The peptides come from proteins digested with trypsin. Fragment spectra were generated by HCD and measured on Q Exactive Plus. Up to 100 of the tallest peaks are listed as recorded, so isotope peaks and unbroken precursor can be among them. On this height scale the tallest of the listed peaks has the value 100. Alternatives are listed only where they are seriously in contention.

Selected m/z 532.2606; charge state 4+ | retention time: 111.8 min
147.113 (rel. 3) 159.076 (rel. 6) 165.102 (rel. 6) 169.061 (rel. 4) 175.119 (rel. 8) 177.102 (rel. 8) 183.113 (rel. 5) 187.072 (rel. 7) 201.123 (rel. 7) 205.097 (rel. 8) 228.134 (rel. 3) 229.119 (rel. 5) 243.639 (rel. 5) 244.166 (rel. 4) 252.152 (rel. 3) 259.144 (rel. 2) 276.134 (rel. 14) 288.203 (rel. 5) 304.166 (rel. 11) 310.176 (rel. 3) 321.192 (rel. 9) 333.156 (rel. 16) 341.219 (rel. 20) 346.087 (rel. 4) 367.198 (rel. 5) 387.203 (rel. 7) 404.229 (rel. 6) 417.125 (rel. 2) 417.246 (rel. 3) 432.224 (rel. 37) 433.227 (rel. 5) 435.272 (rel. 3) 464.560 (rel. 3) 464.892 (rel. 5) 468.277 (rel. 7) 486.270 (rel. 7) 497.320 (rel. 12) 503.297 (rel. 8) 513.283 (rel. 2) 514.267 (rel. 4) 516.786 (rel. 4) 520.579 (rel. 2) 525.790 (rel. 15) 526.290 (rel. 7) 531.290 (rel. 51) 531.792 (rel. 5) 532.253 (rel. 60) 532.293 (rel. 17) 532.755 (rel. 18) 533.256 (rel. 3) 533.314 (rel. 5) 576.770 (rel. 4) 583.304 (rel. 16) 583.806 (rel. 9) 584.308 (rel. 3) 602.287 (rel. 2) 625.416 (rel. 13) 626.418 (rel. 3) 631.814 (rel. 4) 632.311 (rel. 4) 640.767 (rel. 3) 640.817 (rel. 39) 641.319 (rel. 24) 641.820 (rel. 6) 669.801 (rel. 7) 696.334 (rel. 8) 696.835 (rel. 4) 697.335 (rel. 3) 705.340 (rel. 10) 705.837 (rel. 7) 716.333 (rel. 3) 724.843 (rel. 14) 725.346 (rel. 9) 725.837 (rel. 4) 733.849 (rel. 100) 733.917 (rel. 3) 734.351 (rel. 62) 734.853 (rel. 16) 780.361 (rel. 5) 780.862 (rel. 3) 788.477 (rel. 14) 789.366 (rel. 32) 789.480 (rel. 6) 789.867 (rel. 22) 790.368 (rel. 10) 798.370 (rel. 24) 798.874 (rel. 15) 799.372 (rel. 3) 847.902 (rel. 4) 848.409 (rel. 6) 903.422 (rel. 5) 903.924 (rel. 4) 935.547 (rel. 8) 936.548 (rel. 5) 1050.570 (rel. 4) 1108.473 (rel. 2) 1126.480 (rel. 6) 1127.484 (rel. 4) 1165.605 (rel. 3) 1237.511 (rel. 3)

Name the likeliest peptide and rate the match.
VGFQVEGEDDDFYKRPPK
P(correct): 99%

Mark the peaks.
- 147.113: y1
- 244.166: y2
- 341.219: y3
- 497.320: y4
- 625.416: y5
- 788.477: y6
- 935.547: y7
- 468.277: y7++
- 1050.570: y8
- 525.790: y8++
- 1165.605: y9
- 583.304: y9++
- 640.817: y10++
- 705.340: y11++
- 733.849: y12++
- 798.370: y13++
- 847.902: y14++
- 304.166: b3
- 432.224: b4
- 516.786: y8-H2O++
- 631.814: y10-H2O++
- 696.334: y11-H2O++
- 724.843: y12-H2O++
- 789.366: y13-H2O++
- 903.422: y15-NH3++
- 513.283: b5-H2O
- 514.267: b5-NH3
- 404.229: a4
- 159.076: int EG-CO
- 169.061: int EG-H2O
- 177.102: int GF-CO
- 187.072: int EG
- 201.123: int VE-CO
- 205.097: int GF
- 228.134: int QV
- 229.119: int VE
- 276.134: int FQ
- 333.156: int GFQ
- 346.087: int DDD
- 417.125: int GEDD
- 433.227: b4 13C
- 526.290: y8++ 13C
- 583.806: y9++ 13C
- 584.308: y9++ 13C2
- 626.418: y5 13C
- 632.311: y10-H2O++ 13C
- 641.319: y10++ 13C
- 641.820: y10++ 13C2
- 696.835: y11-H2O++ 13C
- 697.335: y11-H2O++ 13C2
- 705.837: y11++ 13C
- 725.346: y12-H2O++ 13C
- 734.351: y12++ 13C
- 734.853: y12++ 13C2
- 789.480: y6 13C
- 789.867: y13-H2O++ 13C
- 790.368: y13-H2O++ 13C2
- 798.874: y13++ 13C
- 799.372: y13++ 13C2
- 848.409: y14++ 13C
- 903.924: y15-NH3++ 13C
- 936.548: y7 13C

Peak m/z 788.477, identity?
The peak at m/z 788.477 is the ion y6, which here means the last 6 residues (YKRPPK), charge 1+.

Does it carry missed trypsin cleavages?
1 skipped, after K14.